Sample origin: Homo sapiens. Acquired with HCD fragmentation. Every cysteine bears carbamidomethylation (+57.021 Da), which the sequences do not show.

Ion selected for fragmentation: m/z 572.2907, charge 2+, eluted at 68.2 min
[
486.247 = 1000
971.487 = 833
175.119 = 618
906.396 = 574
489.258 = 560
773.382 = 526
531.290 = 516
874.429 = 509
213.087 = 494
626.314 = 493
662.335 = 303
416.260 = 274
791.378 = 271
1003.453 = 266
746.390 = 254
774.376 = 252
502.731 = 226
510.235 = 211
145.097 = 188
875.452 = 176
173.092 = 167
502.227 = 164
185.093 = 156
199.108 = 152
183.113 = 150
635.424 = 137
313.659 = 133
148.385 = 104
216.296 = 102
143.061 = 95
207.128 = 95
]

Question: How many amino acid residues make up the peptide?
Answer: 9 residues long.

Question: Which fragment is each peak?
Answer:
ion	m/z
a2	145.097
b2	173.092
y1	175.119
internal TP	199.108
y4^2	313.659
y7^2	486.247
y3	489.258
y4	626.314
y5	773.382
y6	874.429
y7	971.487

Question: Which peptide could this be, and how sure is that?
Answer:
#1 ATPTFHQWR [0.99]

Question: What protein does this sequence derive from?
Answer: Ena/VASP-like protein (EVL, Q9UI08), residues 74 to 82.

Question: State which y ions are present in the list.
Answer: y1, y3, y4, y5, y6 and y7.